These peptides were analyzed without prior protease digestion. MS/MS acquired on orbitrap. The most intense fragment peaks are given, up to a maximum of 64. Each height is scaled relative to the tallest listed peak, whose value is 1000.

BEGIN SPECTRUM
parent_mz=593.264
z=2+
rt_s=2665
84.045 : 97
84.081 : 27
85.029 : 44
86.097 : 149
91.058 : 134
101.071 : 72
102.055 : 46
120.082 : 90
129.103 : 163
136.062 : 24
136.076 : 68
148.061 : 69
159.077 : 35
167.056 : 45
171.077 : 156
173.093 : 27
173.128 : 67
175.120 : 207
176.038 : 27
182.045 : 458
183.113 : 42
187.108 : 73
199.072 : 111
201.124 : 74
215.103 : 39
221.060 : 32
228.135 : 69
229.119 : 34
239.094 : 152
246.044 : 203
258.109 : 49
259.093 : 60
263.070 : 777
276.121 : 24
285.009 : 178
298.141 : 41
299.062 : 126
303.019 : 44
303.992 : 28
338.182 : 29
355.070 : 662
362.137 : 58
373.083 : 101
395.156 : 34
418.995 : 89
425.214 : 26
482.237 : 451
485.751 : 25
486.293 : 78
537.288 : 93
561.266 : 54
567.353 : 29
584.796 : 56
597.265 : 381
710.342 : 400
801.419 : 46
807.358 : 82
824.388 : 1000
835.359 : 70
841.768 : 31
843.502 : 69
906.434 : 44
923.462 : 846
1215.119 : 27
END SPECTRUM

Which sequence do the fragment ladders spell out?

Precursor m/z 593.264, charge 2+, neutral mass 1184.513 Da.

With water plus a proton (19.018) as the starting point, the y ladder from the C-terminus reads:
y1 175.120: +156.102 = R
y2 338.182: +163.062 = Y
y3 425.214: +87.032 = S
y4 482.237: +57.023 = G
y5 597.265: +115.028 = D
y6 710.342: +113.077 = L/I
y7 824.388: +114.046 = N
y8 923.462: +99.074 = V
The last y ion falls 262.06 short of MH+, which corresponds to a gap that fits D + M(+15.99) (order open)

The b series goes from the N-terminus, and its starting value is a proton (1.007):
b2 263.070: +262.063 = a gap that fits D + M(+15.99), or M + M (order open)
b3 362.137: +99.067 = V

So far the sequence reads [gap 262.063]VNLDGSYR, with masses in place of the unread parts. L stands for leucine or isoleucine, which have the same mass.

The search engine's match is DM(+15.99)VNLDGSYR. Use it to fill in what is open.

DM(+15.99) accounts for the 262.063 gap (calc. 262.062).
The peptide's calculated mass is 1184.513 Da.

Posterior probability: 0.99
Fragment assignments:
* 175.120 = y1
* 338.182 = y2
* 425.214 = y3
* 482.237 = y4
* 597.265 = y5
* 710.342 = y6
* 824.388 = y7
* 923.462 = y8
* 263.070 = b2
* 362.137 = b3
* 807.358 = y7-NH3
* 906.434 = y8-NH3
* 199.072 = b2-CH4SO
* 298.141 = b3-CH4SO
* 561.266 = precursor-CH4SO++
* 201.124 = int LD-CO
* 228.135 = int NL
* 229.119 = int LD
* 86.097 = imm. L/I
* 136.076 = imm. Y